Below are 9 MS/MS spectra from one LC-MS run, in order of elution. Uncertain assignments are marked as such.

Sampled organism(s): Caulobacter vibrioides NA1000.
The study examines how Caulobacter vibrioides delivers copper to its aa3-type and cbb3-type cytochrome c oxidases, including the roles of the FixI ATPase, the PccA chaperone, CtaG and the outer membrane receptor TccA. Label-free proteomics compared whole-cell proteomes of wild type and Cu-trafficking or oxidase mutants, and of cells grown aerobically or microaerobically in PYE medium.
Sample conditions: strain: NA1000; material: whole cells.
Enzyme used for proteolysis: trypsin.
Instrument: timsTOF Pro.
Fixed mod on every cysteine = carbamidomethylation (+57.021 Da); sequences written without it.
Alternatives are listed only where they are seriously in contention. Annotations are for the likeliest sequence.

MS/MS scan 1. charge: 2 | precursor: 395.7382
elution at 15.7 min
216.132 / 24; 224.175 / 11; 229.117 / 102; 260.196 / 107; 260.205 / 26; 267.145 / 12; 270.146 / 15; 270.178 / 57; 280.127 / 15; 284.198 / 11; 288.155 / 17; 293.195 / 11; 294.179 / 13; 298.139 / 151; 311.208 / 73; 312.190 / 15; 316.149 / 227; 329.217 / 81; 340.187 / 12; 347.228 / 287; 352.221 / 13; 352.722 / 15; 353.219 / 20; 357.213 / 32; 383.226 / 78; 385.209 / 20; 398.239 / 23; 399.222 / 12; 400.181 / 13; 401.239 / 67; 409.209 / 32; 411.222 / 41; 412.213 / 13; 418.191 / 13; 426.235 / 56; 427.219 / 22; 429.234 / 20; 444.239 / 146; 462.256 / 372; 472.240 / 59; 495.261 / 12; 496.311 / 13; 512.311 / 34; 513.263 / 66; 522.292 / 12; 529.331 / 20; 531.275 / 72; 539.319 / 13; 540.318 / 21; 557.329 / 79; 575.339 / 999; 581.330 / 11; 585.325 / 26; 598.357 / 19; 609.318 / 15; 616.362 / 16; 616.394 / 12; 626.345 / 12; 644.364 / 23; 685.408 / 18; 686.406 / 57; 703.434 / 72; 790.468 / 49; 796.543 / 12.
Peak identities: 260.196 = y2 +LK | 347.228 = y3 +S | 462.256 = y4 +D | 575.339 = y5 +L | 703.434 = y6 +K | 352.221 = y6(2+) | 216.132 = b2 +SK | 329.217 = b3 +L | 444.239 = b4 +D | 531.275 = b5 +S | 644.364 = b6 +L | 557.329 = y5-H2O | 686.406 = y6-NH3 | 311.208 = b3-H2O | 312.190 = b3-NH3 | 426.235 = b4-H2O | 427.219 = b4-NH3 | 513.263 = b5-H2O | 626.345 = b6-H2O | 616.362 = a6 | 790.468 = precursor | 229.117 = int LD | 298.139 = int LDS-H2O | 316.149 = int LDS | 357.213 = int KLD | 429.234 = int LDSL
Sequence: SKLDSLK
Probability: 0.99
PTMs: none; Theoretical neutral mass: 789.4596 Da; Matched intensity: 79%; Bonds covered: 6 of 6

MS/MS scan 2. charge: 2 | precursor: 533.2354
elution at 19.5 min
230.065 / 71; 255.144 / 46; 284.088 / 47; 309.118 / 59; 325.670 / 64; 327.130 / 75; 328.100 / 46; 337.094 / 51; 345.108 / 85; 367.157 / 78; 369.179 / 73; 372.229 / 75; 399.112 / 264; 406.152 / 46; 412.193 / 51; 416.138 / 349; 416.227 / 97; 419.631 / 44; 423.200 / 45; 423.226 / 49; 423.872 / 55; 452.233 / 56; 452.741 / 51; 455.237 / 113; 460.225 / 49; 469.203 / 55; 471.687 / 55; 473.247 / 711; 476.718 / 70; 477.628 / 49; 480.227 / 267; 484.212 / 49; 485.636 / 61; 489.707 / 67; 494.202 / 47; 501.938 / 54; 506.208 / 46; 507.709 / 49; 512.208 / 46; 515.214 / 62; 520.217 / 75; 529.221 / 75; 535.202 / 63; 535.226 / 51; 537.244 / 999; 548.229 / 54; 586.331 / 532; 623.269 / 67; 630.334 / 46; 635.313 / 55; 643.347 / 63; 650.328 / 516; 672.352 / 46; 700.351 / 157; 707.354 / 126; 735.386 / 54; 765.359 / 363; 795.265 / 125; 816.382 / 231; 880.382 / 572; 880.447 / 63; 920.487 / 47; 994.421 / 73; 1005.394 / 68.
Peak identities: 423.200 = y3 +TM(ox)R | 480.227 = y4 +G | 537.244 = y5 +G | 650.328 = y6 +L | 325.670 = y6(2+) | 765.359 = y7 +D | 880.382 = y8 +D | 994.421 = y9 +N | 416.138 = b4 | 529.221 = b5 +L | 416.227 = y4-CH4SO | 473.247 = y5-CH4SO | 520.217 = y5-NH3 | 586.331 = y6-CH4SO | 816.382 = y8-CH4SO | 284.088 = b3-NH3 | 399.112 = b4-NH3 | 512.208 = b5-NH3
Sequence: ANDDLGGTM(ox)R
Probability: 0.99
PTMs: oxidation on M9; Theoretical neutral mass: 1064.4557 Da; Matched intensity: 65%; Bonds covered: 7 of 9

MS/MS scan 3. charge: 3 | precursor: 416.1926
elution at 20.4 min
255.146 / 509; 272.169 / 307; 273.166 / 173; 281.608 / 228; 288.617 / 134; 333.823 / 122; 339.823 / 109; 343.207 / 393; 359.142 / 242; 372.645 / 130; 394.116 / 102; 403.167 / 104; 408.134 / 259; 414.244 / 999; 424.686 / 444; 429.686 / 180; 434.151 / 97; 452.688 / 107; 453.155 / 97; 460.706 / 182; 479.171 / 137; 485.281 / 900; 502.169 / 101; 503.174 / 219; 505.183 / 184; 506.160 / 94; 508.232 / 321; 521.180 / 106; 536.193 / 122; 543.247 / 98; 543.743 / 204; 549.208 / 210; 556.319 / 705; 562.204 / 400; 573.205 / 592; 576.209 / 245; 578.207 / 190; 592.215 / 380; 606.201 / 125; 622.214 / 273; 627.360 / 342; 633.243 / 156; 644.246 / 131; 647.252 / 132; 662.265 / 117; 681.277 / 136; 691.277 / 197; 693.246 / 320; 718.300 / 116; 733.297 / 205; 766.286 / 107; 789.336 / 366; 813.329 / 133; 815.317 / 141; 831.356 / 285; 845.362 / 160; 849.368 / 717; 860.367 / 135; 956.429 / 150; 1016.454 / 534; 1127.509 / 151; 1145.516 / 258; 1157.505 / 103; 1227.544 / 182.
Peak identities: 343.207 = y3 +PAR | 789.336 = b8
Sequence: EDVVTMGGDPAR
Probability: 0.60

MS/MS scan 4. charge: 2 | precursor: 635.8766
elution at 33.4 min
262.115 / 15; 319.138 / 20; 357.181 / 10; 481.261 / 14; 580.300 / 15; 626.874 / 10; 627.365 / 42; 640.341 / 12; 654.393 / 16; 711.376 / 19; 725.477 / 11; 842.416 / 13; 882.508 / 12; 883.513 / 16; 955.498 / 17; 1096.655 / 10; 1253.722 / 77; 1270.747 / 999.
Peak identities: 357.181 = b3 +RAE | 654.393 = b6 +ALI | 882.508 = b8 +VE | 1096.655 = b10 +TL | 626.874 = precursor-H2O(2+) | 627.365 = precursor-NH3(2+) | 1270.747 = precursor
Sequence: RAEALIVETLR
Probability: 0.90
PTMs: none; Theoretical neutral mass: 1269.7405 Da; Matched intensity: 83%; Bonds covered: 4 of 10

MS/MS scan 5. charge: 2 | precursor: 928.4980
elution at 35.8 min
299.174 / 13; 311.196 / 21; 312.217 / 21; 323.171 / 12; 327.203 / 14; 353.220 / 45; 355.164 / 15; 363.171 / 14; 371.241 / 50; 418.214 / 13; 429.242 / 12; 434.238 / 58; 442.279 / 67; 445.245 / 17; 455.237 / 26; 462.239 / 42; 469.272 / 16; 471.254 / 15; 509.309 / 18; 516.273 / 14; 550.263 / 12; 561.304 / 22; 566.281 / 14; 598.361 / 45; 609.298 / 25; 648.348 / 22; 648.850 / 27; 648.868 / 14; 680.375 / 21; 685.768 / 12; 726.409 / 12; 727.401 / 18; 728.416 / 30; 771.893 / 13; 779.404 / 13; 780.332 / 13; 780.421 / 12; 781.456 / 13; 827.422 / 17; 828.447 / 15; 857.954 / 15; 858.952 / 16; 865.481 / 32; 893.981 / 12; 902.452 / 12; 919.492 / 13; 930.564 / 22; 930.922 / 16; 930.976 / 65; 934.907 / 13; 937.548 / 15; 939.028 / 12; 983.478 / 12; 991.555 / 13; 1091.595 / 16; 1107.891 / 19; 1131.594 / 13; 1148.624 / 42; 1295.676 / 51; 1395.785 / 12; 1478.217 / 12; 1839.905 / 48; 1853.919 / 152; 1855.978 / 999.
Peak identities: 371.241 = y3 +PVR | 442.279 = y4 +A | 598.361 = y6 +GV | 727.401 = y7 +E | 1091.595 = y11 | 1148.624 = y12 +G | 1295.676 = y13 +F | 648.348 = y13(2+) | 779.404 = y15(2+) +YV | 299.174 = b4 | 462.239 = b5 +Y | 561.304 = b6 +V | 1131.594 = y12-NH3 | 434.238 = a5 | 919.492 = precursor-H2O(2+) | 1855.978 = precursor | 648.850 = y13(2+) 13C
Sequence: AAGVYVFGGGIHEGVAPVR
Probability: 0.99
PTMs: none; Theoretical neutral mass: 1854.9741 Da; Matched intensity: 60%; Bonds covered: 9 of 18

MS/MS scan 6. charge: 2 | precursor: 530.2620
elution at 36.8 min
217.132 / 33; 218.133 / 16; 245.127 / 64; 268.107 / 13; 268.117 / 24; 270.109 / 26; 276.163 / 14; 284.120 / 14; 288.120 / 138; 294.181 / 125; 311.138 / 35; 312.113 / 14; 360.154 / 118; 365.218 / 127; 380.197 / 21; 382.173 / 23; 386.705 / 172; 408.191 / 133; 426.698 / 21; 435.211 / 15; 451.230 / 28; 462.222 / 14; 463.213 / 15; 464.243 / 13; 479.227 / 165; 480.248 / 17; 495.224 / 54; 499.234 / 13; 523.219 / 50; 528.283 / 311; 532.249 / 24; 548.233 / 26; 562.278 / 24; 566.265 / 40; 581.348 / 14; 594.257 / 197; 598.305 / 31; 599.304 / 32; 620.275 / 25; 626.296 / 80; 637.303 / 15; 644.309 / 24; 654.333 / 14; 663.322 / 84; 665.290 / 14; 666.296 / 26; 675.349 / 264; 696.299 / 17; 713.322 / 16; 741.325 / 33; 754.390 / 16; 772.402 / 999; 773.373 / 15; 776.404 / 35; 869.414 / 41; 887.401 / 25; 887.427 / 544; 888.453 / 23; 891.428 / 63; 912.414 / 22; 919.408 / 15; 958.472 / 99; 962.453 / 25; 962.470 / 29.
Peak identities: 294.181 = y2 +FK | 365.218 = y3 +A | 528.283 = y4 +Y | 675.349 = y5 +F | 772.402 = y6 +P | 386.705 = y6(2+) | 887.427 = y7 +D | 958.472 = y8 +A | 288.120 = b3 +TAD | 869.414 = y7-H2O | 435.211 = y7-H2O(2+) | 270.109 = b3-H2O | 217.132 = int PF-CO | 245.127 = int PF | 311.138 = int FY | 360.154 = int DPF | 382.173 = int FYA | 408.191 = int PFY | 479.227 = int PFYA | 523.219 = int DPFY | 626.296 = int PFYAF
Sequence: TADPFYAFK
Probability: 0.99
PTMs: none; Theoretical neutral mass: 1058.5073 Da; Matched intensity: 75%; Bonds covered: 7 of 8

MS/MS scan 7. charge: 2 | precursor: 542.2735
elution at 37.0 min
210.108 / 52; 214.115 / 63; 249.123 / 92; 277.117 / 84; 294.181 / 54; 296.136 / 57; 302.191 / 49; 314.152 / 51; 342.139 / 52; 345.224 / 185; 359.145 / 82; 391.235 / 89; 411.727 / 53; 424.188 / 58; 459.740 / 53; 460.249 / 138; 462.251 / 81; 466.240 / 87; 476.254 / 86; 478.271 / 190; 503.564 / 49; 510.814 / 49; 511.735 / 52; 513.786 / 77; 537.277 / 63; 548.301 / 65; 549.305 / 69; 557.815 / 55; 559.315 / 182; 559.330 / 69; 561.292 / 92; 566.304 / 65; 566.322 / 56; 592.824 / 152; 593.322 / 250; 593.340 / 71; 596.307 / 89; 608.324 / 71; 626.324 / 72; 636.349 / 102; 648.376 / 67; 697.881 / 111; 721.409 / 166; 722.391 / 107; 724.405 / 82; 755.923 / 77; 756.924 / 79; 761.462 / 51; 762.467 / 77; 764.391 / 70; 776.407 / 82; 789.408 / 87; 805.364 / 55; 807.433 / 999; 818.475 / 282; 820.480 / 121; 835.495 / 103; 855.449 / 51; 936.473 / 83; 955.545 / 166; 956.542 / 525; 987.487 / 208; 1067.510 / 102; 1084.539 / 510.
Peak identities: 345.224 = y3 +GLR | 460.249 = y4 +D | 559.315 = y5 +V | 807.433 = y7 +TF | 936.473 = y8 +E | 277.117 = b2 +FE | 459.740 = y8-H2O(2+) | 249.123 = a2
Sequence: FETFVDGLR
Probability: 0.90
PTMs: none; Theoretical neutral mass: 1082.5397 Da; Matched intensity: 24%; Bonds covered: 5 of 8

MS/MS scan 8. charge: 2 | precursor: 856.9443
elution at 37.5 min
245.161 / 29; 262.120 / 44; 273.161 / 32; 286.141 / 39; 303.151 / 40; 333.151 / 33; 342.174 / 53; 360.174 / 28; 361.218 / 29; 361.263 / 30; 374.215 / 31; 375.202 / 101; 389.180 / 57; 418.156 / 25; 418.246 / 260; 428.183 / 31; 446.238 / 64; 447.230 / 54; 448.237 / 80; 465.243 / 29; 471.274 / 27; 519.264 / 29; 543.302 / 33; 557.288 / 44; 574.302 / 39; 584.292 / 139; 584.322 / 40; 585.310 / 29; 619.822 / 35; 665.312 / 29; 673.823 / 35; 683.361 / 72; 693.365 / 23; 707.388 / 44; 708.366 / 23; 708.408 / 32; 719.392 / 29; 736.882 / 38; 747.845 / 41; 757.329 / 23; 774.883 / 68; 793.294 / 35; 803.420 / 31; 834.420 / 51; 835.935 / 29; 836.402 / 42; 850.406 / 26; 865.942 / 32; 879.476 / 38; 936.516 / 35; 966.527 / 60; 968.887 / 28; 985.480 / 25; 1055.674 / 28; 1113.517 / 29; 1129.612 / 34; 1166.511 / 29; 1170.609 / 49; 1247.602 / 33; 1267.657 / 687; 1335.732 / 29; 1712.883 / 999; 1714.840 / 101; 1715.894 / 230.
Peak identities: 447.230 = y4 | 584.292 = y5 +H | 683.361 = y6 +V | 879.476 = y8 +PV | 966.527 = y9 +S | 557.288 = y10(2+) +F | 1170.609 = y11 +G | 1267.657 = y12 +P | 446.238 = b5 | 543.302 = b6 +P | 834.420 = b9 +GFS | 1129.612 = b12 +PVV | 418.246 = a5 | 1712.883 = precursor
Sequence: GLAGFPGFSPVVHGQSR
Probability: 0.99
PTMs: none; Theoretical neutral mass: 1711.8794 Da; Matched intensity: 56%; Bonds covered: 8 of 16

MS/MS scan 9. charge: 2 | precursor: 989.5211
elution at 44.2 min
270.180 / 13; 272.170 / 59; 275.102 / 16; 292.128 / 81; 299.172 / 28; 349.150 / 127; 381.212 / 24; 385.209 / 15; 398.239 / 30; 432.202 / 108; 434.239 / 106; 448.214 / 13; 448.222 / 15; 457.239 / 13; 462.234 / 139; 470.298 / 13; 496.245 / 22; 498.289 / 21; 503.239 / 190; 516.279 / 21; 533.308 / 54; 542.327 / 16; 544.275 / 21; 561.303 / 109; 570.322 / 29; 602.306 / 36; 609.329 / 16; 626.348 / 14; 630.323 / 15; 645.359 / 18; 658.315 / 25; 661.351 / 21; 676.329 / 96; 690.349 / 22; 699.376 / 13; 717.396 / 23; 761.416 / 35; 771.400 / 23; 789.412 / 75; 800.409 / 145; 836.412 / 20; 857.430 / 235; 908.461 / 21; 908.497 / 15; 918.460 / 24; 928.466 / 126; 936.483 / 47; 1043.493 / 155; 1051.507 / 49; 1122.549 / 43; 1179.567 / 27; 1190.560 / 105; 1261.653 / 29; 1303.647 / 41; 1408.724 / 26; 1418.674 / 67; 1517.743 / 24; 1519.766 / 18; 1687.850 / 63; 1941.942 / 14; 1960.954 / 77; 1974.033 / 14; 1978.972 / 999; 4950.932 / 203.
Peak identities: 1261.653 = y12 | 1408.724 = y13 +F | 761.416 = y14(2+) +I | 457.239 = b5 | 570.322 = b6 +I | 717.396 = b7 +F | 699.376 = b7-H2O | 542.327 = a6
Sequence: SLAQGIFPAQSYAAIIDGR
Probability: 0.60
Likely interfering peptide: YQGLVDLFDAGPTVACPR (2+), giving 272.170 = y2 | 292.128 = b2 | 349.150 = b3 | 432.202 = y3 | 462.234 = b4 | 503.239 = y4 | 561.303 = b5 | 602.306 = y5 | 676.329 = b6 | 789.412 = b7 | 800.409 = y7 | 857.430 = y8 | 928.466 = y9 | 936.483 = b8 | 1043.493 = y10 | 1051.507 = b9 | 1122.549 = b10 | 1179.567 = b11 | 1190.560 = y11 | 1303.647 = y12 | 1418.674 = y13 | 1517.743 = y14 | 1687.850 = y16